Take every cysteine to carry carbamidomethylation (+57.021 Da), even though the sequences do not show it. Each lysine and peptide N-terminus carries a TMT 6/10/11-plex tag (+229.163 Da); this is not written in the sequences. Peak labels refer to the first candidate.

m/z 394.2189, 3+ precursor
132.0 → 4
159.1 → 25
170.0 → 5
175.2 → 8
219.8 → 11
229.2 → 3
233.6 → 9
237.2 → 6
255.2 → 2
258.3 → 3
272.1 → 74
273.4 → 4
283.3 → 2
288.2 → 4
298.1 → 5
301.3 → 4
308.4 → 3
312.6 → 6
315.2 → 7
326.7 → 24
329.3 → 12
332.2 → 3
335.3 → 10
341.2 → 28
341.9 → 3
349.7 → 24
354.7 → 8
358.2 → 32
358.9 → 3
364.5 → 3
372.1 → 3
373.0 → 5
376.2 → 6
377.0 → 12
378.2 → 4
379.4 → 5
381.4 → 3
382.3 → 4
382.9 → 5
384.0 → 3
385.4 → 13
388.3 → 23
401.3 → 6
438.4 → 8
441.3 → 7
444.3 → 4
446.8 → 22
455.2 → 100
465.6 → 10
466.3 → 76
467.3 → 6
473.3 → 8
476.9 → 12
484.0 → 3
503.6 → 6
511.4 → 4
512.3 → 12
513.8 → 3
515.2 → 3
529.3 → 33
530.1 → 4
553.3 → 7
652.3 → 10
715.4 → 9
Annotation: 175.2: y1 +R, 272.1: y2 +P, 401.3: y3 +E, 529.3: y4 +Q, 715.4: y5 +W, 358.2: y5++, 329.3: b1 +V, 466.3: b2 +H, 233.6: b2++, 652.3: b3 +W, 326.7: b3++, 455.2: b5++ +QE, 512.3: y4-NH3, 301.3: a1, 438.4: a2, 349.7: y5-NH3++ or y5-H2O++, 388.3: parent-H2O+++, 159.1: immonium W, 467.3: b2 M+1, 530.1: y4 M+1
Top hit: VHWQEPR
Match confidence: 99%
PTMs: only the fixed ones
Formula: C51[13C]4H82N15[15N]O13
Calculated mass: 1179.6352 Da
Precursor mass error: -0.3 ppm
Share of listed intensity explained: 65%
Cleavages seen: 6 of 6
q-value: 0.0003
Taxon: Homo sapiens
Residues whose order the peaks leave open: none

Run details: Source species: Homo sapiens. Enzyme: trypsin. Instrument and fragmentation method: Orbitrap Fusion Lumos, CID. MS2 resolution: low (0.5 m/z tolerance).